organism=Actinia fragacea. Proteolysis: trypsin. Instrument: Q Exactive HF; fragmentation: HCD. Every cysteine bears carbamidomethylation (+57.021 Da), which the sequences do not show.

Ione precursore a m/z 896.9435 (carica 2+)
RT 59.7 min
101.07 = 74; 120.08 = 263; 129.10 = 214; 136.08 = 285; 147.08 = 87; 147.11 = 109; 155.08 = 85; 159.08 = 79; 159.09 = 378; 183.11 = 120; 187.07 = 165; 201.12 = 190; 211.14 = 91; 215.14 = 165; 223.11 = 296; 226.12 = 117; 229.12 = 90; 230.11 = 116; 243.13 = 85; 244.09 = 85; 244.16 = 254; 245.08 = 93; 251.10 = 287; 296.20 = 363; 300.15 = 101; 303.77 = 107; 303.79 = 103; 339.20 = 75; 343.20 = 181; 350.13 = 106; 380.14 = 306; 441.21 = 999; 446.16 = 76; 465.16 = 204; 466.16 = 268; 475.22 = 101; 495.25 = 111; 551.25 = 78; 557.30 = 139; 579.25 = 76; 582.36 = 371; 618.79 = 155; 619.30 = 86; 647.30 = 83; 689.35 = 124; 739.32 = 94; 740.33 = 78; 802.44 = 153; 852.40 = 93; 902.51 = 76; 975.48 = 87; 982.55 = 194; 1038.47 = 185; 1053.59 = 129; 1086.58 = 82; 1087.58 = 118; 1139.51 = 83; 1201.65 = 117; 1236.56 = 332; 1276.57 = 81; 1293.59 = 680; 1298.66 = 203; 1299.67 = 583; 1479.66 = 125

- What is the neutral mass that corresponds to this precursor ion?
  1791.872 Da, where the mass equals 2 times (m/z − 1.00728).

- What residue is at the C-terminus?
  Lysine, written K.

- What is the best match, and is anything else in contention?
  VTLWGPTGEIEDYANK (very high, 99%)

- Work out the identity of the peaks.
  y1	147.11
y4	495.25
y6	739.32
y7	852.40
y9	1038.47
y10	1139.51
y11	1236.56
y11^2+	618.79
y12	1293.59
y12^2+	647.30
y13	1479.66
y13^2+	740.33
b2	201.12
b5	557.30
y1-18	129.10
y12-17	1276.57
b2-18	183.11
b3-18	296.20
int(GEI)	300.15
int(DYA)	350.13
imm Y	136.08
imm W	159.09